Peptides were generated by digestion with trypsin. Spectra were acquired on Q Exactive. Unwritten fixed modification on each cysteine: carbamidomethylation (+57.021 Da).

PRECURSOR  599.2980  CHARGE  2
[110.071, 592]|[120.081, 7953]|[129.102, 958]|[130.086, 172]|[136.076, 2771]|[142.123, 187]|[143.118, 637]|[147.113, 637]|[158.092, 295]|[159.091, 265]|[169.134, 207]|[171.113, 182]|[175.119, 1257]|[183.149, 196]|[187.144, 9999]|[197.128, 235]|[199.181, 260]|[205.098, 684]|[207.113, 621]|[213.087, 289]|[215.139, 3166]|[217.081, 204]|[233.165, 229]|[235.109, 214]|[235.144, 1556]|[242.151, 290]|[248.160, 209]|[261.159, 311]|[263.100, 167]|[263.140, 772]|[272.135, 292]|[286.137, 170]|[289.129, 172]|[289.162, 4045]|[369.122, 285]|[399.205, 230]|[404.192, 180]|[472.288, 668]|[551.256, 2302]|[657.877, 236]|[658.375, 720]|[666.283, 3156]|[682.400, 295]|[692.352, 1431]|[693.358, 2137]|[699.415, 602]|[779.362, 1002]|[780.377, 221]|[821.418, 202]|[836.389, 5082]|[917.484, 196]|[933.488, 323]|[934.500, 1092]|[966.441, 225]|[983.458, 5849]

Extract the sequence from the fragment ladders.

The 2+ precursor ion, m/z 599.2980, has neutral mass 1196.581 Da.

y series read C-terminus first; origin at water plus a proton (19.018):
y1 175.119: +156.101 = R
y2 289.162: +114.043 = N
y3 404.192: +115.030 = D
y4 551.256: +147.064 = F
y5 666.283: +115.027 = D
y6 779.362: +113.079 = L/I
y7 836.389: +57.027 = G
y8 983.458: +147.069 = F
Spacing between the final y ion and MH+: 214.13 = a gap consistent with L/I + T

Sequence with mass gaps: (214.13 Da)FGLDFDNR. Mass does not tell L from I, so L stands for either.

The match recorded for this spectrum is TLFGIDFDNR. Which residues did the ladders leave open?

The gap of 214.13 is TL, calculated 214.132.
The peptide's calculated mass is 1196.583 Da.

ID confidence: 99%
Annotated peaks:
* 120.081 = F immonium
* 143.118 = int(GI-CO)
* 158.092 = y1-NH3
* 171.113 = int(GI)
* 175.119 = y1
* 187.144 = a2
* 197.128 = b2-H2O
* 205.098 = int(FG)
* 215.139 = b2
* 233.165 = int(LF-CO)
* 235.109 = int(DF-CO)
* 261.159 = int(LF)
* 263.100 = int(DF)
* 272.135 = y2-NH3
* 289.162 = y2
* 404.192 = y3
* 551.256 = y4
* 666.283 = y5
* 779.362 = y6
* 836.389 = y7
* 983.458 = y8